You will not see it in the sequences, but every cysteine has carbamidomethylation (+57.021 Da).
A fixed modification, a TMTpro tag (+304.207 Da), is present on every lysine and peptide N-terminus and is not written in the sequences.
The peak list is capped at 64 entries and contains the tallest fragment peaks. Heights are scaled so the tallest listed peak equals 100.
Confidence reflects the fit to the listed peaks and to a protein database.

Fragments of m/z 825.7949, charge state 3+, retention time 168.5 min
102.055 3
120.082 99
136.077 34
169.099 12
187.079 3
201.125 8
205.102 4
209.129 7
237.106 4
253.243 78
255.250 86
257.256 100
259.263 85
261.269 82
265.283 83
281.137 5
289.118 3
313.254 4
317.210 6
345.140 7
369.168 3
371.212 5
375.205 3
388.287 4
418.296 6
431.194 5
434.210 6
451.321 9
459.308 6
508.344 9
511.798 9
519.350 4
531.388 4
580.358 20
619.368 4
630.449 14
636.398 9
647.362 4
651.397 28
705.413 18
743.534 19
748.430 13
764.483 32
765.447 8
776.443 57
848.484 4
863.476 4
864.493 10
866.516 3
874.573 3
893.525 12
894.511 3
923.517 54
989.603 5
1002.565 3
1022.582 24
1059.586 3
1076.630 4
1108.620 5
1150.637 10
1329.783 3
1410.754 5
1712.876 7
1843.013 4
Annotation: 451.321 = y1+ | 508.344 = y2+ | 636.398 = y3+ | 765.447 = y4+ | 418.296 = b1+ | 531.388 = b2+ | 630.449 = b3+ | 743.534 = b4+ | 874.573 = b5+ | 989.603 = b6+ | 1076.630 = b7+ | 619.368 = y3-NH3+ | 102.055 = E immonium | 136.077 = Y immonium
Putative IDs:
1. IIVIMDSYGSDLVEQGK [0.90]
Monoisotopic mass: 2474.3588 Da | Cleavages seen: 11 of 16 | Neutral mass: 2474.363 Da
Likely interfering peptide: ITGEAFVQFASQELAEK (3+), giving 580.358 = y2+ | 651.397 = y3+ | 705.413 = b4+ | 764.483 = y4+ | 776.443 = b5+ | 893.525 = y5+ | 923.517 = b6+ | 1022.582 = b7+ | 1108.620 = y7+ | 1150.637 = b8+ | 1712.876 = b13+

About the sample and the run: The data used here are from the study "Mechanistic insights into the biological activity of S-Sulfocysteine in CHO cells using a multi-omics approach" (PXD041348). Organism of origin: Cricetulus griseus. Sample details: run type: fraction series; strain: CHO-K1 GS; material: cells; extract: tryptic peptides, high pH reversed-phase fraction; fraction: fraction 3. Digested with trypsin. The spectra were recorded on timsTOF Pro.